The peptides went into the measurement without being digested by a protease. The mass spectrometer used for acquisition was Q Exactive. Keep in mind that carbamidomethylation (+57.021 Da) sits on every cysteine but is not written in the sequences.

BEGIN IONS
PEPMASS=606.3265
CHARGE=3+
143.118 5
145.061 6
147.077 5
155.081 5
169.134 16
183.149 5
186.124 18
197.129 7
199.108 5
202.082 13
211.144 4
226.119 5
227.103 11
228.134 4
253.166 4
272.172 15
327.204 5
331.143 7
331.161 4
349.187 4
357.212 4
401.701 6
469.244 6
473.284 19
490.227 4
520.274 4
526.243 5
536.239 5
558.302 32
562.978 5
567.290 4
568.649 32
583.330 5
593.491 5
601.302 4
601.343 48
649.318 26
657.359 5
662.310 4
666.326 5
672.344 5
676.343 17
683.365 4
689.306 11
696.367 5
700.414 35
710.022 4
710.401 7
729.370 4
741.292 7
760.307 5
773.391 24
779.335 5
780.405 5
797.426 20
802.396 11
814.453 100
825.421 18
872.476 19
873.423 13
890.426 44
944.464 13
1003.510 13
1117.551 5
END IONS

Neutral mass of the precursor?
In daltons, 1815.958, from (m/z − 1.00728) × 3.

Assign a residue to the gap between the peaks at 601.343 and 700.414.
The two peaks differ by 99.071; this matches valine (V), residue mass 99.068.

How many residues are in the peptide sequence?
A total of 16 residues.

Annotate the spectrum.
473.284 y4; 601.343 y5; 700.414 y6; 814.453 y7; 357.212 b3; 520.274 b4; 649.318 b5; 890.426 b8; 1003.510 b9; 1117.551 b10; 797.426 y7-NH3; 145.061 int SG; 199.108 int EP-CO; 227.103 int EP; 228.134 int IN; 327.204 int INV; 469.244 int PSGIN; 536.239 int DKYE

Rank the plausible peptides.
{"IDKYEPSGINVQRGQL": "secure, 99%"}